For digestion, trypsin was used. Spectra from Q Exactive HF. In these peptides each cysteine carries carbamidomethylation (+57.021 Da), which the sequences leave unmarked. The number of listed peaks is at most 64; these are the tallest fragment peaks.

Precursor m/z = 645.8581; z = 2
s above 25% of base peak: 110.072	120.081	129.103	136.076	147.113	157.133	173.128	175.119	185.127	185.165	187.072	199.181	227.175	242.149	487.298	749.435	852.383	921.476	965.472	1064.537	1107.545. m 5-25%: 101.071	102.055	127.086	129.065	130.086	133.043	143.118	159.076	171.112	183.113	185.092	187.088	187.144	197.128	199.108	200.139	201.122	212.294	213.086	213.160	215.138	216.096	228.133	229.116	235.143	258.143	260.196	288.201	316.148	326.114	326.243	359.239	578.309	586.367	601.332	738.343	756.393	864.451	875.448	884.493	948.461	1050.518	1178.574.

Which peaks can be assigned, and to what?
147.11: y1
260.20: y2
578.31: y6
738.34: y7
852.38: y8
965.47: y9
1064.54: y10
227.18: b2
326.24: b3
129.10: y1-H2O
130.09: y1-NH3
199.18: a2
133.04: immonium C(cam)

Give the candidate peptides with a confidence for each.
ILVLNCGSSSIK, 99%

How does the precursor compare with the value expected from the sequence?
Theory gives m/z 645.8579; the error is then +0.3 ppm.